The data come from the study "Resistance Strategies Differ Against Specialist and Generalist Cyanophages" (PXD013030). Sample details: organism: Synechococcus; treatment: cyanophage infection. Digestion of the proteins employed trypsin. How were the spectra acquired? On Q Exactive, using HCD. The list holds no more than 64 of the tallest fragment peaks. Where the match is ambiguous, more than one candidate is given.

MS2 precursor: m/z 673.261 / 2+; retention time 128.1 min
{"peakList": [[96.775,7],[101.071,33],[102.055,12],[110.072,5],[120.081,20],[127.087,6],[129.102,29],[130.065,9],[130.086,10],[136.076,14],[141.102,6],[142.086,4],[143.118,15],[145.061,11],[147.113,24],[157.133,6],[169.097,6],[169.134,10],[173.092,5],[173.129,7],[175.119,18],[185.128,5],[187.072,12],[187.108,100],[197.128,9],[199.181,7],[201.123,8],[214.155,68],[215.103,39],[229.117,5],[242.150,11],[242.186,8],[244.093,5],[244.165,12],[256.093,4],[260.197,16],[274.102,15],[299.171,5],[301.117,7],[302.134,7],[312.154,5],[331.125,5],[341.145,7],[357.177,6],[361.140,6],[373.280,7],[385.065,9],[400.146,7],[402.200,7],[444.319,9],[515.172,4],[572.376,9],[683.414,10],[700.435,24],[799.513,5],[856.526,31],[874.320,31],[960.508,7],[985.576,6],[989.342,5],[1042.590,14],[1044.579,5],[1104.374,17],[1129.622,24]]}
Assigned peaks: y3 at 400.15 | y4 at 515.17 | y7 at 874.32 | y8 at 989.34 | y9 at 1104.37 | b2 at 242.15 | b3 at 357.18 | a1 at 101.07 | a2 at 214.16 | immonium E at 102.06 | immonium H at 110.07 | immonium F at 120.08
Possible identities:
1. [+57.0215]-ALDDPFDDHED (0.65)
2. none of these (0.35)
Observed mass: 1344.507 Da